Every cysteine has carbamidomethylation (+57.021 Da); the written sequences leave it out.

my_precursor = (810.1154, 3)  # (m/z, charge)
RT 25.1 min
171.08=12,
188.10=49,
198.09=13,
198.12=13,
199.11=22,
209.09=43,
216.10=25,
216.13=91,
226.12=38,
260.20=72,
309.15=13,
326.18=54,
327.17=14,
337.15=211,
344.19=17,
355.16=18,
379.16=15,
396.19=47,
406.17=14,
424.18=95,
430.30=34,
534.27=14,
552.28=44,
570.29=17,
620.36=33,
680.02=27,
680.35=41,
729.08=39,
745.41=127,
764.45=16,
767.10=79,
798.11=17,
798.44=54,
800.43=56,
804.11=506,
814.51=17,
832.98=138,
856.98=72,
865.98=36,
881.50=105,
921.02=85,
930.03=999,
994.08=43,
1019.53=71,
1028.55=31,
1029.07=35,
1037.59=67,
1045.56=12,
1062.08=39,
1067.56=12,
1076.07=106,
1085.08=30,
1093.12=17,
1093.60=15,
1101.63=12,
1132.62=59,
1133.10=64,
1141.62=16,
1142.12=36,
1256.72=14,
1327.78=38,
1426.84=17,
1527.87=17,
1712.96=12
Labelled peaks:
930.03	y18++
804.11	precursor-H2O+++
337.15	b3-H2O
832.98	y16++
1076.07	b21-H2O++
881.50	y17++
424.18	b4-H2O
216.13	internal-SK
921.02	y18-H2O++
767.10	y22+++
260.20	y2
1019.53	b20-H2O++
1037.59	y20++
1133.10	b22-NH3++
1132.62	b22-H2O++
326.18	internal-QSK-H2O
188.10	internal-QS-CO
552.28	b5-H2O
209.09	b2-H2O
994.08	y19++
1327.78	y13
226.12	internal-PQ
1142.12	b22++ iso1
430.30	y4
620.36	y12-NH3++
1085.08	b21++
216.10	internal-QS
199.11	a2
355.16	b3
1426.84	y14
814.51	y8
344.19	internal-QSK
1093.12	y21-NH3++
570.29	b5
1527.87	y15
1141.62	b22++
764.45	y15++
1256.72	y12
327.17	a3
198.12	internal-PQ-CO
198.09	internal-QS-H2O
1101.63	y21++
ID: EPQSKPPHTVANATRPSTVGLLK 0.99
Calculated mass: 2427.3234 Da; Error: +0.4 ppm; Organism: Frankia alni; Neutral mass: 2427.324 Da; Order taken from the database: N12-R15, P16-V19, G20-L21

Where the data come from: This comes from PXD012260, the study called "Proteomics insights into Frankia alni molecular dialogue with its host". The analysed material came from Frankia alni ACN14a. Recorded for this sample: strain: ACN14a. Digestion protease: trypsin. What were the spectra measured on? Q Exactive.